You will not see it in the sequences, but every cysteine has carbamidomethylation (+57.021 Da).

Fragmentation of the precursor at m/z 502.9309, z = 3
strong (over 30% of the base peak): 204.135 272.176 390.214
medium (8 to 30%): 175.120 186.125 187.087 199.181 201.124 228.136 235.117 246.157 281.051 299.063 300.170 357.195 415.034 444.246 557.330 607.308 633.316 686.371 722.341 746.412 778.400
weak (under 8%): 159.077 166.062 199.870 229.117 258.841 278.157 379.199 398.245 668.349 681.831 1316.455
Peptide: KSLDLEVDVETMK - 0.99
Mods: none; Calculated monoisotopic mass: 1505.7647 Da; Intensity explained: 18%; Bonds covered: 7 of 12; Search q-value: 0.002; Stretches of unproven order: K1-D4, V9-E10, M12-K13
Peak assignments: y2 +MK = 278.16, y3 +T = 379.20, y5 +VE = 607.31, y6 +D = 722.34, b4 = 444.25, b5 +L = 557.33, b6 +E = 686.37

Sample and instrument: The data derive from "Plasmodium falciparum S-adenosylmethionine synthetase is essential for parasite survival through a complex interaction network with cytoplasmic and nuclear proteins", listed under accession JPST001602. The digestion used trypsin. Frag. method: HCD.